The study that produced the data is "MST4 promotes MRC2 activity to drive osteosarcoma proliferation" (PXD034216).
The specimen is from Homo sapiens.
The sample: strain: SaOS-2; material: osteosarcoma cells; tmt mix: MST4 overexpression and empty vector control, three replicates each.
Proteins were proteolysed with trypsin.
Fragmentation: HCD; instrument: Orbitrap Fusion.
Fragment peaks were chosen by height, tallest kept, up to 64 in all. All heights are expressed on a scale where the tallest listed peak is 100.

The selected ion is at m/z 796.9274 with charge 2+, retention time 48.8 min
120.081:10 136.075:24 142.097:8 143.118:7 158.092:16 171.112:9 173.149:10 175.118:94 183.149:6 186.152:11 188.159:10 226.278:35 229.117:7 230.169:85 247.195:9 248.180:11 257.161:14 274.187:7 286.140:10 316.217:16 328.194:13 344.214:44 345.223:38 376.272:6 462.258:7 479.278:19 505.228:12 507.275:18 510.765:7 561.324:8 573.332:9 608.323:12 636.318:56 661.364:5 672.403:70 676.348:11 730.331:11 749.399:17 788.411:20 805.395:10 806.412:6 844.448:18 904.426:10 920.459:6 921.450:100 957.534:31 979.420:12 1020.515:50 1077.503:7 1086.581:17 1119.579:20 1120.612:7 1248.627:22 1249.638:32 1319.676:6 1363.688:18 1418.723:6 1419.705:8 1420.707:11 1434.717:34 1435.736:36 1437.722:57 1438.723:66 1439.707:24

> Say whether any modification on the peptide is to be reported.
Yes, it has a TMT 6/10/11-plex tag on the N-terminus.

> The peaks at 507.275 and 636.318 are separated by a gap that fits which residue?
Taking the difference yields 129.043, in agreement with glutamate (E), residue mass 129.043.

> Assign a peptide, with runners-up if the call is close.
(tmt)-NYELGDVVEAVR
Probability correct: 0.99

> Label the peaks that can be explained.
136.075 Y immonium
143.118 int(LG-CO)
158.092 y1-NH3+
171.112 int(LG)
175.118 y1+
229.117 int(VE)
230.169 intact tag
257.161 y2-NH3+
274.187 y2+
286.140 int(LGD)
316.217 a1+
328.194 y3-NH3+
344.214 b1+
345.223 y3+
479.278 y9++
507.275 b2+
573.332 y5+
608.323 a3+
636.318 b3+
672.403 y6+
749.399 b4+
788.411 precursor-NH3++
806.412 b5+
844.448 y8+
904.426 b6-NH3+
921.450 b6+
957.534 y9+
1020.515 b7+
1086.581 y10+
1119.579 b8+
1248.627 b9+
1249.638 y11+
1319.676 b10+
1418.723 b11+

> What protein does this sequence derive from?
E3 ubiquitin-protein ligase RNF31 (RNF31, Q96EP0), residues 672 to 683.

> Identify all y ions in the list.
y1, y2, y3, y5, y6, y8, y9, y10 and y11.

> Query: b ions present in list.
b1, b2, b3, b4, b5, b6, b7, b8, b9, b10 and b11.

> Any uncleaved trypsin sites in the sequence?
There are none.